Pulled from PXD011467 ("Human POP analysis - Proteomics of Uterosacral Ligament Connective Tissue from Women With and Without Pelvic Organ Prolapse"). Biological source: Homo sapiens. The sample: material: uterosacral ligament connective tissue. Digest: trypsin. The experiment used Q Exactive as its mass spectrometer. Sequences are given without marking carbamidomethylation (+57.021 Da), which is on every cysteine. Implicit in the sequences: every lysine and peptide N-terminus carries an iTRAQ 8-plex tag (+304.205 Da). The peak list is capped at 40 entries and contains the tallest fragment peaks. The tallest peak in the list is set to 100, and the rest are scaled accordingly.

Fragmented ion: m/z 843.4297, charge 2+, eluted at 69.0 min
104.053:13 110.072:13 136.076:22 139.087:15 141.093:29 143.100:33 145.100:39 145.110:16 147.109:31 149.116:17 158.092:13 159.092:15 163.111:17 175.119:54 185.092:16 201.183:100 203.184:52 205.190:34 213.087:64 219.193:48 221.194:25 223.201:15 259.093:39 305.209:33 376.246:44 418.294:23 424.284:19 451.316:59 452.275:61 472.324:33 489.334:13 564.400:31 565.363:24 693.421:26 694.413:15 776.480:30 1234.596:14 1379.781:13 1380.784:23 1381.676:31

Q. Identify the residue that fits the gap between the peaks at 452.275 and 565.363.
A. Observed 113.088, residue mass 113.084, matched to leucine or isoleucine (L/I).

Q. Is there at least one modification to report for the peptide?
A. No modification to report.

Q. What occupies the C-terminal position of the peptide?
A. Arginine, R.

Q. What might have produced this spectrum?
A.
1. FLEMCNDLLAR (99%)

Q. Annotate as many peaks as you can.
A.
mz,ion
104.053,imm M
158.092,y1-NH3
175.119,y1
424.284,a1
452.275,b1
472.324,y4
565.363,b2
694.413,b3
1234.596,y10

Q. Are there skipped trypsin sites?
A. No.

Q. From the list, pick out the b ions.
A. b1, b2 and b3.